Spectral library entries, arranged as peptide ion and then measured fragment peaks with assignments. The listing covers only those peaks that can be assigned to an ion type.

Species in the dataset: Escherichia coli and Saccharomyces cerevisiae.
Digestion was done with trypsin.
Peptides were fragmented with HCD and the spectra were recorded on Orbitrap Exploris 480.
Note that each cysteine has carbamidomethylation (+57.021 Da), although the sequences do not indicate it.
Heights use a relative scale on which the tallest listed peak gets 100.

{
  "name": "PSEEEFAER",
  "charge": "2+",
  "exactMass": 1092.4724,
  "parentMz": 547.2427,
  "ms2": [[120.081, 13, "immonium F"], [157.097, 31, "a2"], [167.082, 11, "b2-18"], [175.119, 20, "y1"], [185.092, 22, "b2"], [189.089, 3, "int(SE-28)"], [199.071, 3, "int(SE-18)"], [217.082, 6, "int(SE)"], [259.091, 3, "int(EE)"], [296.123, 9, "b3-18"], [304.161, 3, "y2"], [314.134, 7, "b3"], [358.170, 2, "y3-17"], [375.200, 7, "y3"], [443.174, 5, "b4"], [522.268, 19, "y4"], [538.236, 3, "prec-18^2"], [572.215, 3, "b5"], [633.302, 3, "y5-18"], [651.309, 18, "y5"], [780.353, 29, "y6"], [891.382, 6, "y7-18"], [909.397, 41, "y7"], [978.417, 13, "y8-18"], [996.427, 100, "y8"]]
}
Assignment confidence: near certain

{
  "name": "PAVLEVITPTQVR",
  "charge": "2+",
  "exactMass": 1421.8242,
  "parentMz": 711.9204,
  "ms2": [[141.102, 27, "a2"], [143.118, 2, "int(AV-28)"], [169.097, 100, "b2"], [171.113, 2, "int(AV)"], [175.119, 9, "y1"], [185.164, 7, "int(VL-28)"], [187.144, 3, "int(IT-28)"], [197.128, 2, "int(IT-18)"], [213.159, 6, "int(VL)"], [215.139, 4, "int(IT)"], [230.114, 3, "int(TQ)"], [240.170, 6, "a3"], [243.134, 7, "int(LE)"], [268.165, 87, "b3"], [342.203, 12, "int(VLE)"], [351.202, 4, "y6^2"], [353.255, 13, "a4"], [381.251, 20, "b4"], [441.272, 3, "int(VLEV)"], [492.283, 3, "b5-18"], [510.292, 31, "b5"], [581.367, 3, "a6"], [583.319, 5, "y5-17"], [600.347, 38, "y5"], [609.360, 16, "b6"], [684.368, 4, "y6-17"], [701.394, 49, "y6"], [722.449, 3, "b7"], [814.478, 82, "y7"], [913.547, 59, "y8"], [1024.575, 4, "y9-18"], [1042.589, 71, "y9"], [1155.673, 54, "y10"], [1254.743, 18, "y11"]]
}
Assignment confidence: near certain